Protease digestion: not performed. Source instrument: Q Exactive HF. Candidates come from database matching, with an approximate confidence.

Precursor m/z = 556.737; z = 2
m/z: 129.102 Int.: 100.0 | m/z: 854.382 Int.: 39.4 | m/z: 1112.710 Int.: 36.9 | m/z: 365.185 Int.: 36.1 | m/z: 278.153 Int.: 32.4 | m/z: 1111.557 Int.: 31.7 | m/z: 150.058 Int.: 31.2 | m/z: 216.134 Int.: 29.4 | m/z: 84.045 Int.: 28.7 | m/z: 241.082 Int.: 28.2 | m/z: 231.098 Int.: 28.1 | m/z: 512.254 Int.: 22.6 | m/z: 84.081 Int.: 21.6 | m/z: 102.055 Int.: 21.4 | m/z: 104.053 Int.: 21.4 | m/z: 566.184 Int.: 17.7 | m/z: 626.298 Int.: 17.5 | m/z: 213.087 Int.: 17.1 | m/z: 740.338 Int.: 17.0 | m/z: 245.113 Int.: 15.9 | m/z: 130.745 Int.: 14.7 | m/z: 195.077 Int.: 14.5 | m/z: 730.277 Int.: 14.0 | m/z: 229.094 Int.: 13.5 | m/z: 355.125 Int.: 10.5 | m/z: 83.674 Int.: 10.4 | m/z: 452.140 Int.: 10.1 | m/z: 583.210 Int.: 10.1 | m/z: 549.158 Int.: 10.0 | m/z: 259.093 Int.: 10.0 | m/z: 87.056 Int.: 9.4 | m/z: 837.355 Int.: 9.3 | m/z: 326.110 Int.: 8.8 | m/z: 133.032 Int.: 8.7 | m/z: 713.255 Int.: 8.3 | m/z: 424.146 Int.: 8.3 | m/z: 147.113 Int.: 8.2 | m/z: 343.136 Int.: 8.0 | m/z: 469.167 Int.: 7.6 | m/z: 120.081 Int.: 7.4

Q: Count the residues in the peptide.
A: Its length is 9 residues.

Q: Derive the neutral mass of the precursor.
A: The calculation (m/z − 1.00728) × 2 returns 1111.459 Da.

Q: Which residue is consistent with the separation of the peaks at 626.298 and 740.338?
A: Between the peaks lies a gap of 114.040, matching asparagine (N), for which the residue mass is 114.043.

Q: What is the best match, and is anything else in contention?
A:
1) EENNNFSKM: 0.99

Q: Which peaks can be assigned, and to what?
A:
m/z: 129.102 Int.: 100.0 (?) | m/z: 854.382 Int.: 39.4 (y7) | m/z: 1112.710 Int.: 36.9 (?) | m/z: 365.185 Int.: 36.1 (y3) | m/z: 278.153 Int.: 32.4 (y2) | m/z: 1111.557 Int.: 31.7 (?) | m/z: 150.058 Int.: 31.2 (y1) | m/z: 216.134 Int.: 29.4 (SK internal) | m/z: 84.045 Int.: 28.7 (E-H2O immonium) | m/z: 241.082 Int.: 28.2 (b2-H2O) | m/z: 231.098 Int.: 28.1 (a2) | m/z: 512.254 Int.: 22.6 (y4) | m/z: 84.081 Int.: 21.6 (K-NH3 immonium) | m/z: 102.055 Int.: 21.4 (a1) | m/z: 104.053 Int.: 21.4 (M immonium) | m/z: 566.184 Int.: 17.7 (?) | m/z: 626.298 Int.: 17.5 (y5) | m/z: 213.087 Int.: 17.1 (?) | m/z: 740.338 Int.: 17.0 (y6) | m/z: 245.113 Int.: 15.9 (?) | m/z: 130.745 Int.: 14.7 (?) | m/z: 195.077 Int.: 14.5 (?) | m/z: 730.277 Int.: 14.0 (b6-H2O) | m/z: 229.094 Int.: 13.5 (NN internal) | m/z: 355.125 Int.: 10.5 (b3-H2O) | m/z: 83.674 Int.: 10.4 (?) | m/z: 452.140 Int.: 10.1 (?) | m/z: 583.210 Int.: 10.1 (b5-H2O) | m/z: 549.158 Int.: 10.0 (?) | m/z: 259.093 Int.: 10.0 (b2) | m/z: 87.056 Int.: 9.4 (N immonium) | m/z: 837.355 Int.: 9.3 (y7-NH3) | m/z: 326.110 Int.: 8.8 (?) | m/z: 133.032 Int.: 8.7 (?) | m/z: 713.255 Int.: 8.3 (?) | m/z: 424.146 Int.: 8.3 (?) | m/z: 147.113 Int.: 8.2 (?) | m/z: 343.136 Int.: 8.0 (NNN internal) | m/z: 469.167 Int.: 7.6 (b4-H2O) | m/z: 120.081 Int.: 7.4 (F immonium)

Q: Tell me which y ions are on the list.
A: y1, y2, y3, y4, y5, y6 and y7.

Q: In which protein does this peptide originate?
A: Stathmin (STMN1, P16949), residues 88 to 96; number of other genes with the same peptide: 1.

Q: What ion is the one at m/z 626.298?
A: Peak m/z 626.298 -> y5: the last 5 residues (NFSKM), charge 1+.